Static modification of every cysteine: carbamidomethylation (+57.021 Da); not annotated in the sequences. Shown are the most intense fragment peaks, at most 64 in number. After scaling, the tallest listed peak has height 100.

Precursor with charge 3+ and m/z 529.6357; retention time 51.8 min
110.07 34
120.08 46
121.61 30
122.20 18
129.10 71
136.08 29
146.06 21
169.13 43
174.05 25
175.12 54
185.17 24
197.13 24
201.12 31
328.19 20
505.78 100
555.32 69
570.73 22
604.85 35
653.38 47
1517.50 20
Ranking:
1. (pyro)-QGLPVVPQGHLFRR, 90%
Molecular formula: C73H115N23O17
Precursor error: +0.7 ppm
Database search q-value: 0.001
Protein: Translation initiation factor 5A-like N-terminal domain-containing protein (ASPBRDRAFT_29489, A0A1L9ULJ6)
Location: 489-502
Protein's organism: Aspergillus brasiliensis
Observed mass: 1585.885 Da
Explained peaks: 175.12 (y1) | 505.78 (y8 2+) | 604.85 (y10 2+) | 653.38 (y11 2+) | 169.13 (int. PV-CO) | 197.13 (int. PV) | 110.07 (imm(H)) | 120.08 (imm(F))

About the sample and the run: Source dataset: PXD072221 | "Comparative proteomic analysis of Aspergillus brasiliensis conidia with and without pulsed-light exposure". Biological source: Aspergillus brasiliensis CBS 101740. The sample: strain: CBS 101740; material: conidia; treatment: pulsed light; dose: 1.24 J/cm2. Peptides were generated by digestion with trypsin. Acquisition was done on Q Exactive HF.